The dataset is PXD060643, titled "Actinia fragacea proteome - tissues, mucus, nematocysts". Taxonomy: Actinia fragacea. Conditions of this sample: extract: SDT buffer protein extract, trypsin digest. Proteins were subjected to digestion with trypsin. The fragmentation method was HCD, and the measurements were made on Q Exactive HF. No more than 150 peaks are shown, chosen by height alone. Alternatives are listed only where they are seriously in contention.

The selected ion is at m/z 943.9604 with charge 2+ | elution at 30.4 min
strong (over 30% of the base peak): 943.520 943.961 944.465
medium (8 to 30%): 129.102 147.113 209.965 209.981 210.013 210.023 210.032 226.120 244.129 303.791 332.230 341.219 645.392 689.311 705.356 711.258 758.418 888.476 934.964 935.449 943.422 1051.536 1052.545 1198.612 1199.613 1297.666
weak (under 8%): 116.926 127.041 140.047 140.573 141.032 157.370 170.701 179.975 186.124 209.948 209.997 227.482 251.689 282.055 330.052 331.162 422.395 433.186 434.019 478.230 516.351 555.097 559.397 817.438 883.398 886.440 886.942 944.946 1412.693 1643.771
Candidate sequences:
1. DKSSGDVFYAGDEAIGKK, probability 99%
Calculated mass: 1885.9058 Da | Mass error: +0.3 ppm | Backbone bonds with an ion: 13 of 17 | Protein: Actin-like (LOC116303049, A0A6P8IPH7) | Location: 34-51 | Measured neutral mass: 1885.906 Da | Order taken from the database: S4-G5, G11-D12, A14-I15, G16-K17
Annotation: y1-18 (129.102); y1 (147.113); int. GK (186.124); b2-18 (226.120); b2 (244.129); b3 (331.162); y3 (332.230); y5 (516.351); y6 (645.392); b7 (689.311); y8 (817.438); y17^2+ (886.440); y17^2+ 13C (886.942); y9 (888.476); precursor-18^2+ (934.964); precursor-17^2+ (935.449); precursor^2+ (943.961); precursor^2+ 13C (944.465); y10 (1051.536); y10 13C (1052.545); y11 (1198.612); y11 13C (1199.613); y12 (1297.666); y13 (1412.693); y16 (1643.771)